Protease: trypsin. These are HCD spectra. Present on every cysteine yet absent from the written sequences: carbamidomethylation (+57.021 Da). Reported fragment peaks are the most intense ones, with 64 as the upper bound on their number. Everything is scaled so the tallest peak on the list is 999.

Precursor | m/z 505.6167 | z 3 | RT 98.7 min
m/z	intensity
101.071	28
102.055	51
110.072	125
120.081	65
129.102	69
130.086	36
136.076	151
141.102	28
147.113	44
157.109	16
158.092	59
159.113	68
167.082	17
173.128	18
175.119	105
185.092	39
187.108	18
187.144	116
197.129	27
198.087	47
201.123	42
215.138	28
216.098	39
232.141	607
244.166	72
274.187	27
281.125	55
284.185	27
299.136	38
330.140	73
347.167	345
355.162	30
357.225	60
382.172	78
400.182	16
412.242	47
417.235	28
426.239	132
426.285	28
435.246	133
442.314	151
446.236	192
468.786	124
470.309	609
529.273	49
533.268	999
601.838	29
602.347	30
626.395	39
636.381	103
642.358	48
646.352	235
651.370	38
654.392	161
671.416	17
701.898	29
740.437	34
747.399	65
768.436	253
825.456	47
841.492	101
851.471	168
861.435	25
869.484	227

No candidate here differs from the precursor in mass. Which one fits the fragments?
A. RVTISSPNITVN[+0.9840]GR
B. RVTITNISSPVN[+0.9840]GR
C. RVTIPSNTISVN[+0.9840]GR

C, RVTIPSNTISVN[+0.9840]GR.

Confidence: 99%
Assignments:
m/z 175.119: y1
m/z 232.141: y2
m/z 347.167: y3
m/z 446.236: y4
m/z 533.268: y5
m/z 646.352: y6
m/z 747.399: y7
m/z 861.435: y8
m/z 357.225: b3
m/z 470.309: b4
m/z 284.185: b5²⁺
m/z 654.392: b6
m/z 768.436: b7
m/z 869.484: b8
m/z 435.246: b8²⁺
m/z 157.109: y1-H2O
m/z 158.092: y1-NH3
m/z 330.140: y3-NH3
m/z 636.381: b6-H2O
m/z 851.471: b8-H2O
m/z 426.239: b8-H2O²⁺
m/z 442.314: a4
m/z 626.395: a6
m/z 740.437: a7
m/z 841.492: a8
m/z 159.113: int. SV-CO
m/z 167.082: int. PS-H2O
m/z 173.128: int. VT-CO
m/z 185.092: int. PS
m/z 187.108: int. SV
m/z 187.144: int. TI-CO
m/z 197.129: int. TI-H2O
m/z 198.087: int. NT-H2O
m/z 201.123: int. VT
m/z 215.138: int. TI
m/z 216.098: int. NT
m/z 281.125: int. PSN-H2O
m/z 299.136: int. PSN
m/z 400.182: int. PSNT